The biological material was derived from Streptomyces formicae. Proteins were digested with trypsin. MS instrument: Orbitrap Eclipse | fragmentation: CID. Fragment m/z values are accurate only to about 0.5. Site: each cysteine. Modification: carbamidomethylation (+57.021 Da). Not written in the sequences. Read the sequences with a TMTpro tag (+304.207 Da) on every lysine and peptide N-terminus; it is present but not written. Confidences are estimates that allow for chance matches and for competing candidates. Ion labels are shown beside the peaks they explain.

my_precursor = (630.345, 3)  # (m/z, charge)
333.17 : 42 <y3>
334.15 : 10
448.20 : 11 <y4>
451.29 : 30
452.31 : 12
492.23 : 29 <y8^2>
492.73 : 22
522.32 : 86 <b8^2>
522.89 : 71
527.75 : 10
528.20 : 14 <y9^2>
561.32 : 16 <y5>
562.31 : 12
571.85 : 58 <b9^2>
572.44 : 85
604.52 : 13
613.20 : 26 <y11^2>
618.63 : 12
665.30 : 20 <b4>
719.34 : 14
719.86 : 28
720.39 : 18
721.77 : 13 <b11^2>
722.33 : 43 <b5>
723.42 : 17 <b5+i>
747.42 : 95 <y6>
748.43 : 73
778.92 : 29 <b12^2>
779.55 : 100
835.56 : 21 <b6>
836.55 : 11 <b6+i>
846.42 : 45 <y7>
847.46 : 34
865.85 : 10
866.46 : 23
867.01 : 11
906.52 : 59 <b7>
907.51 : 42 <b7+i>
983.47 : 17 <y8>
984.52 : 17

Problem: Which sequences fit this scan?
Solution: {"TTASGIAHVWLDGTR": "99%"}

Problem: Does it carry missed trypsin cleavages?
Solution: No missed sites.

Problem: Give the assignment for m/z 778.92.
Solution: The annotation at m/z 778.92 is b12^2, which stands for the first 12 residues (TTASGIAHVWLD), charge 2+.

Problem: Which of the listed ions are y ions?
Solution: y3, y4, y5, y6, y7, y8, y9 and y11.